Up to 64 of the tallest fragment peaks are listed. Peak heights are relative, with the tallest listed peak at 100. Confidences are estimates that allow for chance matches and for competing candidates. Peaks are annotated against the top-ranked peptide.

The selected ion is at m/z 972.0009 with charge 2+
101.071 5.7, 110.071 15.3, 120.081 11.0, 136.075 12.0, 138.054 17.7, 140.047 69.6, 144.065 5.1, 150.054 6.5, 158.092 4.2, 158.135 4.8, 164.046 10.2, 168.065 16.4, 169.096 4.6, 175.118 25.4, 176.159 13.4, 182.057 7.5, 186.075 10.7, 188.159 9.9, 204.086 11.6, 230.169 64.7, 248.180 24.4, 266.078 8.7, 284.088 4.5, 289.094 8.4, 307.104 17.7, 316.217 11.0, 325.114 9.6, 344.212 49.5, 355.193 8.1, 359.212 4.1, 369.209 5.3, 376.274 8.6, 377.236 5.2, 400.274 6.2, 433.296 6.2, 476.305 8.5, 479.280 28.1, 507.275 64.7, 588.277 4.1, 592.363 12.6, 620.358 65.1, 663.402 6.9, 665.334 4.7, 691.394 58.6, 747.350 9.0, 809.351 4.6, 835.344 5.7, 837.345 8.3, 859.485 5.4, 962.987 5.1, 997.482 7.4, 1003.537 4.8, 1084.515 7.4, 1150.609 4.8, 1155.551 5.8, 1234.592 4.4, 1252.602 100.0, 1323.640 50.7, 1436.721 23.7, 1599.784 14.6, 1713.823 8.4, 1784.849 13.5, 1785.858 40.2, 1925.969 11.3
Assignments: 1252.60 is y11, 620.36 is b3, 230.17 is whole tag, 507.28 is b2, 691.39 is b4, 1323.64 is y12, 344.21 is b1, 479.28 is a2, 175.12 is y1, 1436.72 is y13, 1599.78 is y14, 592.36 is a3, 136.08 is immonium Y, 316.22 is a1, 120.08 is immonium F, 1084.52 is y9, 997.48 is y8, 663.40 is a4, 1155.55 is y10, 101.07 is immonium Q, 859.49 is b6, 962.99 is p-H2O++, 1003.54 is b8, 1150.61 is b9, 665.33 is y5, 169.10 is int AP, 1234.59 is y11-H2O, 158.09 is y1-NH3, 588.28 is int PASGFQ
Rank 1: [TMT6plex]-NYLAPASGFQSQQFR
Match confidence: firm, 99%
Competing matches: nothing close
PTMs: a TMT 6/10/11-plex tag on the N-terminus | Formula: C85[13C]4H132N23[15N]O25 | Calculated mass: 1941.9900 Da | Cleavages seen: 11 of 14 | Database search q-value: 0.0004 | Species: Nematostella vectensis | Residues the ladder does not order: S11-F14

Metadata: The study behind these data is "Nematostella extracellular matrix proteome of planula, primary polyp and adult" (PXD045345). Sample from Nematostella vectensis. Recorded for this sample: material: decellularized mesoglea (extracellular matrix). Enzyme: trypsin. Instrument: Q Exactive.